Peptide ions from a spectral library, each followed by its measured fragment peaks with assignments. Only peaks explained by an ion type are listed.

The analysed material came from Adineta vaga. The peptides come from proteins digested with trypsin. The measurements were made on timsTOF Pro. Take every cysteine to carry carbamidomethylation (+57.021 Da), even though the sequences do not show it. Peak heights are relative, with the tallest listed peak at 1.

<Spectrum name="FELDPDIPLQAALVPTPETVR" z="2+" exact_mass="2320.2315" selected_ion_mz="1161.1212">
<mz>505.232 594.362 601.331 717.305 799.432 802.400 830.393 898.500 927.456 1011.583 1023.062 1082.623 1491.857 1522.813 1817.013 2321.240</mz>
<intensity>0.086 0.044 0.075 0.071 0.660 0.069 0.493 0.117 0.026 0.062 0.021 0.049 0.094 0.054 0.143 1.000</intensity>
<label>"b4" "int. PLQAAL" "y5" "b6" "y7" "a7" "b7" "y8" "b8" "y9" "y19(2+)" "y10" "y14" "b14" "y17" "p"</label>
</Spectrum>
Reliability: confident, 99%

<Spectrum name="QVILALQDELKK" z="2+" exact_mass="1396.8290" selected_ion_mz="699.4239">
<mz>200.137 210.123 228.135 275.209 298.214 323.209 341.222 388.296 436.294 437.274 486.220 508.315 517.336 525.341 529.317 632.363 690.414 742.409 743.392 760.423 873.505 927.520 944.542 992.543 1039.612 1057.624 1058.625 1170.708 1397.840</mz>
<intensity>0.039 0.037 0.058 0.040 0.028 0.083 0.188 0.048 0.024 0.100 0.078 0.125 0.058 0.047 0.089 0.190 0.555 0.096 0.044 0.309 0.430 0.034 1.000 0.062 0.034 0.284 0.336 0.493 0.307</intensity>
<label>"a2" "b2-H2O" "b2" "y2" "int. ILA" "b3-H2O" "b3" "y3" "b4-H2O" "b4-NH3" "int. LQDE" "b5-NH3" "y4" "b5" "y9(2+)" "y5" "p-H2O(2+)" "y6-H2O" "y6-NH3" "y6" "y7" "y8-NH3" "y8" "b9-H2O" "y9-H2O" "y9" "y9 M+1" "y10" "p"</label>
</Spectrum>
Reliability: confident, 99%

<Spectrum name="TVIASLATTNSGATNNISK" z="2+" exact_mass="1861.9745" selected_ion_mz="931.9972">
<mz>284.197 314.208 367.237 385.245 444.248 444.283 454.271 461.273 472.277 567.351 575.312 585.361 628.405 638.392 639.816 656.399 676.362 747.401 757.449 766.387 775.400 804.421 840.488 891.451 1005.492 1106.545 1207.595 1260.605 1278.629 1391.720 1460.737 1478.747 1531.769 1662.856 1862.984</mz>
<intensity>0.092 0.330 0.080 0.241 0.086 0.083 0.419 0.147 0.416 0.747 0.251 0.214 0.117 0.332 0.084 0.363 0.317 0.148 0.190 0.109 0.113 0.566 0.099 0.509 0.555 0.842 0.917 0.215 0.895 0.089 0.099 0.281 0.197 0.132 1.000</intensity>
<label>"int. VIA" "b3" "b4-H2O" "b4" "y4-NH3" "a5" "b5-H2O" "y4" "b5" "b6-H2O" "y5" "b6" "a7" "b7-H2O" "y13(2+)" "b7" "y6" "y7" "b8" "y16-H2O(2+)" "y16(2+)" "y8" "b9-H2O" "y9" "y10" "y11" "y12" "y13-H2O" "y13" "y14" "y15-H2O" "y15" "y16-H2O" "y17" "p"</label>
</Spectrum>
Reliability: confident, 99%